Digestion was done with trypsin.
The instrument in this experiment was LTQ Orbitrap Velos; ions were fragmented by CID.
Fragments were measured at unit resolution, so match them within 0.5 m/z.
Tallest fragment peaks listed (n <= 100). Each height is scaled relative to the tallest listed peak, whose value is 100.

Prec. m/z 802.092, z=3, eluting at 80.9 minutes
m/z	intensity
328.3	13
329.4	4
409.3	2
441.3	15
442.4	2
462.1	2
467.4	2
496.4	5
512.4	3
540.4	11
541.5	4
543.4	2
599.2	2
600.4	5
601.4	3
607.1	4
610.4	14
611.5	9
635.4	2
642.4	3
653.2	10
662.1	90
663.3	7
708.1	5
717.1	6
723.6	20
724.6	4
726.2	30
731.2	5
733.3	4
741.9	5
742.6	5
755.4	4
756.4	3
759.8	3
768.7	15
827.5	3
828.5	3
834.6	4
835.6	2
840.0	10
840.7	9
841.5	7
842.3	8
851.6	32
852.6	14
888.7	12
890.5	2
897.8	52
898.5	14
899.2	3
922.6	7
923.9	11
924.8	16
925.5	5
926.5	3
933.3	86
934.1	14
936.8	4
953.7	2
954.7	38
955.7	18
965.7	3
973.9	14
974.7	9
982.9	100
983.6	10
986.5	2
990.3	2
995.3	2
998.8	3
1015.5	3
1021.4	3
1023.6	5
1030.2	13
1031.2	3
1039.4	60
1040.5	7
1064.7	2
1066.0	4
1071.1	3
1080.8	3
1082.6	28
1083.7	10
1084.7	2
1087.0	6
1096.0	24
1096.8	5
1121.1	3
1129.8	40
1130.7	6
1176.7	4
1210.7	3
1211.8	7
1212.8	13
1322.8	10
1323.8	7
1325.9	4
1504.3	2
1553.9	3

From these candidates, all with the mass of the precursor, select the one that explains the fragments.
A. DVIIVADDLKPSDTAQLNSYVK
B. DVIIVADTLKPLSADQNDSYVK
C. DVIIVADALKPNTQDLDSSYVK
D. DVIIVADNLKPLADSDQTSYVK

A
Matches among the b and y ions: 29 for A, 19 for B, 18 for C and 21 for D.

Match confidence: very high, 99%
Explained peaks: {"y18++": 982.9, "y12++": 662.1, "y17++": 933.3, "y19++": 1039.4, "y16++": 897.8, "b21++": 1129.8, "b9": 954.7, "y7": 851.6, "y13++": 726.2, "b10": 1082.6, "y20++": 1096.0, "y6": 723.6, "b9 13C": 955.7, "b4": 441.3, "b15-H2O++": 768.7, "y18-H2O++ or y18-NH3++": 973.9, "y5": 610.4, "y7 13C": 852.6, "b3": 328.3, "y19-H2O++": 1030.2, "y16-H2O++": 888.7, "b5": 540.4, "b10 13C": 1083.7, "y12": 1322.8, "y15++": 840.0, "y8": 922.6, "y12 13C": 1323.8, "y4": 496.4, "y9": 1023.6, "y7-NH3": 834.6, "y6 13C": 724.6, "b5 13C": 541.5, "b19++": 998.8, "b15": 1553.9, "y7-NH3 13C": 835.6, "b10-H2O": 1064.7, "b4 13C": 442.4, "y3": 409.3}